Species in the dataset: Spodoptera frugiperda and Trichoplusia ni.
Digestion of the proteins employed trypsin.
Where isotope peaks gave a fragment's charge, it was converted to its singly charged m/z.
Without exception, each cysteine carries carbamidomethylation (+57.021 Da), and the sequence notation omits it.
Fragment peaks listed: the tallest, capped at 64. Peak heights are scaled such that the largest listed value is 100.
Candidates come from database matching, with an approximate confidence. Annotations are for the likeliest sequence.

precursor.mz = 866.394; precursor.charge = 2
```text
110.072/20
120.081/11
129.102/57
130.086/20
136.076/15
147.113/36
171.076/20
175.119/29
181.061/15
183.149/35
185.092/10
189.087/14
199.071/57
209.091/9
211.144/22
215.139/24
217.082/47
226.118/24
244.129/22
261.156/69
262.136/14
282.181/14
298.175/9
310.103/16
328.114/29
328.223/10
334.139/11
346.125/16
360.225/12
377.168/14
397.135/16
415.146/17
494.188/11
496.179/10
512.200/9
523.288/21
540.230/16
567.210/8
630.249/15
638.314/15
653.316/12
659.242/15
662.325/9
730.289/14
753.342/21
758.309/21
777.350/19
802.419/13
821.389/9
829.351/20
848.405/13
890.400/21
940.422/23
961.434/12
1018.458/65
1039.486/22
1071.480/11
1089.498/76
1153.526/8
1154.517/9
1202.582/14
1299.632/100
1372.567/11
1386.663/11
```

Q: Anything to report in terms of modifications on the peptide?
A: None to report.

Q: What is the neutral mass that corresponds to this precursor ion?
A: The neutral mass is 1730.773 Da, from (m/z − 1.00728) × 2.

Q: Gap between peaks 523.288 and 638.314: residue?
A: Here the gap is 115.026, a match for aspartate (D) with its residue mass of 115.027.

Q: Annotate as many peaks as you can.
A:
- y12, 1299.63
- y10, 1089.50
- y2, 261.16
- y9, 1018.46
- y1-H2O, 129.10
- b2-H2O, 199.07
- b2, 217.08
- y1, 147.11
- internal PL-CO, 183.15
- b3-H2O, 328.11
- y2-NH3, 244.13
- internal PL, 211.14
- y4, 523.29
- y7, 890.40
- y6, 753.34
- y1-NH3, 130.09
- immonium H, 110.07
- b4-H2O, 415.15
- b3, 346.13
- immonium Y, 136.08
- y5, 638.31
- a2, 189.09
- internal PLA, 282.18
- y11, 1202.58
- y3, 360.23
- y8, 961.43
- y10-H2O, 1071.48
- y13, 1386.66
- b13, 1372.57
- internal SP, 185.09
- b5-H2O, 512.20
- internal SPL, 298.18

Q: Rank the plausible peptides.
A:
#1 ESESPLAGAHDDYVNK, probability 99%